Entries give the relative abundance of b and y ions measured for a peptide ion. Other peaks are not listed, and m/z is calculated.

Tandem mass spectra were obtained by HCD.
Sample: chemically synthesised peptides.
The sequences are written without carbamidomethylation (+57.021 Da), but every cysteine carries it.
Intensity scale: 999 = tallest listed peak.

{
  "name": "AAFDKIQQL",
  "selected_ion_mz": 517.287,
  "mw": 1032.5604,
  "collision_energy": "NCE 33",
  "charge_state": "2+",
  "moz": [962.53, 902.47, 891.49, 774.41, 744.43, 646.36, 629.40, 533.27, 451.74, 446.25, 405.18, 388.22, 290.15, 260.16, 143.08, 132.10],
  "RelativeIntensity": [72, 198, 684, 377, 588, 324, 245, 114, 48, 54, 120, 215, 107, 259, 999, 436],
  "label": ["y8", "b8", "y7", "b7", "y6", "b6", "y5", "b5", "b8 2+", "y7 2+", "b4", "y3", "b3", "y2", "b2", "y1"]
}

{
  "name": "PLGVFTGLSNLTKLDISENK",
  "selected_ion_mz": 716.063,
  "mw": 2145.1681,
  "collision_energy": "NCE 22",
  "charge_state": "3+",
  "moz": [1025.06, 968.52, 940.01, 890.48, 818.43, 816.94, 766.42, 590.31, 514.30, 367.23, 268.17, 261.16, 211.14],
  "RelativeIntensity": [240, 999, 82, 803, 90, 171, 177, 54, 86, 265, 97, 125, 399],
  "label": ["y19 2+", "y18 2+", "y17 2+", "y16 2+", "y7", "y15 2+", "y14 2+", "y5", "b5", "b4", "b3", "y2", "b2"]
}

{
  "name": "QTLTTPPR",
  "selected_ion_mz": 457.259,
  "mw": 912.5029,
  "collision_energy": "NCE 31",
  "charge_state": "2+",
  "moz": [785.45, 739.40, 684.40, 571.32, 470.27, 444.25, 369.22, 343.20, 286.16, 272.17, 235.64, 230.11, 175.12],
  "RelativeIntensity": [152, 4, 682, 862, 557, 4, 999, 32, 4, 84, 15, 141, 175],
  "label": ["y7", "b7", "y6", "y5", "y4", "b4", "y3", "b3", "y5 2+", "y2", "y4 2+", "b2", "y1"]
}

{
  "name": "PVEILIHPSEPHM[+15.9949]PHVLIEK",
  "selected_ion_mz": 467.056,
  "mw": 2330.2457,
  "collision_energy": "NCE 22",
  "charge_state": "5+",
  "moz": [802.48, 765.39, 712.38, 686.04, 669.37, 665.42, 648.35, 631.67, 610.65, 608.83, 601.39, 593.98, 577.63, 560.30, 558.31, 556.28, 552.34, 510.60, 502.32, 499.59, 491.77, 450.58, 449.24, 439.26, 418.26, 406.22, 401.74, 389.24, 369.73, 326.17, 301.20, 276.16, 251.67, 197.13, 147.11],
  "RelativeIntensity": [25, 32, 17, 16, 98, 48, 63, 79, 45, 53, 30, 46, 208, 56, 450, 129, 88, 412, 147, 41, 58, 45, 10, 59, 32, 999, 155, 82, 13, 43, 76, 21, 13, 124, 51],
  "label": ["b7", "y13 2+", "y18 3+", "b18 3+", "y17 3+", "b6", "b17 3+", "y16 3+", "b16 3+", "y10 2+", "y5", "y15 3+", "b15 3+", "y9 2+", "b10 2+", "y14 3+", "b5", "y13 3+", "y4", "b13 3+", "y8 2+", "b12 3+", "y11 3+", "b4", "y7 2+", "y10 3+", "b7 2+", "y3", "y6 2+", "b3", "y5 2+", "y2", "y4 2+", "b2", "y1"]
}

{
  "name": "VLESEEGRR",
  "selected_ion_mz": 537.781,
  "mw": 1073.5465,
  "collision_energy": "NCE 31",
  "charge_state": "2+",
  "moz": [975.49, 900.44, 862.40, 733.36, 687.32, 646.33, 517.28, 488.25, 431.70, 388.24, 367.18, 342.20, 259.15, 213.16, 175.12],
  "RelativeIntensity": [52, 250, 300, 164, 46, 68, 208, 637, 422, 216, 999, 77, 150, 614, 473],
  "label": ["y8", "b8", "y7", "y6", "b6", "y5", "y4", "y8 2+", "y7 2+", "y3", "y6 2+", "b3", "y4 2+", "b2", "y1"]
}

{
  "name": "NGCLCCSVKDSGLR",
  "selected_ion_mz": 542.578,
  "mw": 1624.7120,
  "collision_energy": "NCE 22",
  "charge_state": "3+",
  "moz": [1021.51, 861.48, 765.25, 756.34, 727.83, 675.38, 647.82, 605.22, 597.74, 591.27, 547.28, 511.26, 445.19, 432.26, 431.24, 387.73, 345.22, 338.19, 332.10, 175.12, 172.07],
  "RelativeIntensity": [3, 6, 3, 242, 392, 13, 999, 4, 6, 740, 38, 163, 26, 40, 43, 11, 13, 51, 192, 8, 160],
  "label": ["y9", "y8", "b6", "y13 2+", "y12 2+", "y6", "y11 2+", "b5", "b10 2+", "y10 2+", "y5", "y9 2+", "b4", "y4", "y8 2+", "y7 2+", "y3", "y6 2+", "b3", "y1", "b2"]
}

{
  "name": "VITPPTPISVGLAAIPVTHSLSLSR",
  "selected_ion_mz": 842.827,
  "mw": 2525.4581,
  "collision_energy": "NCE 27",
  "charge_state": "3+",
  "moz": [1351.77, 1280.73, 1209.69, 1157.66, 1107.14, 1096.61, 1058.61, 1010.08, 1005.60, 959.56, 900.49, 854.49, 799.44, 706.41, 640.87, 609.36, 605.35, 548.81, 450.75, 314.21, 213.16],
  "RelativeIntensity": [18, 46, 17, 324, 999, 525, 414, 61, 22, 252, 29, 19, 39, 53, 16, 11, 44, 373, 21, 143, 224],
  "label": ["y13", "y12", "y11", "y23 2+", "y22 2+", "y10", "y21 2+", "y20 2+", "b10", "y19 2+", "y8", "y17 2+", "y7", "b7", "y12 2+", "b6", "y11 2+", "y10 2+", "y8 2+", "b3", "b2"]
}

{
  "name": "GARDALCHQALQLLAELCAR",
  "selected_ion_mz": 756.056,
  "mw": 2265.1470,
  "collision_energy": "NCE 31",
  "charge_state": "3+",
  "moz": [1385.76, 1257.70, 1193.58, 1186.66, 1073.58, 945.52, 881.40, 874.45, 832.43, 809.93, 774.41, 761.91, 744.35, 719.35, 717.87, 661.33, 648.31, 597.30, 584.32, 540.75, 519.27, 505.24, 471.23, 441.21, 406.19, 400.19, 246.16, 175.12],
  "RelativeIntensity": [56, 257, 68, 270, 363, 463, 226, 66, 569, 80, 179, 76, 202, 628, 462, 905, 208, 537, 114, 999, 165, 959, 34, 148, 47, 33, 28, 134],
  "label": ["y12", "y11", "b11", "y10", "y9", "y8", "b8", "b16 2+", "y7", "b15 2+", "b14 2+", "y13 2+", "b7", "y6", "b13 2+", "b12 2+", "y5", "b11 2+", "b6", "b10 2+", "y4", "b9 2+", "b5", "b8 2+", "y3", "b4", "y2", "y1"]
}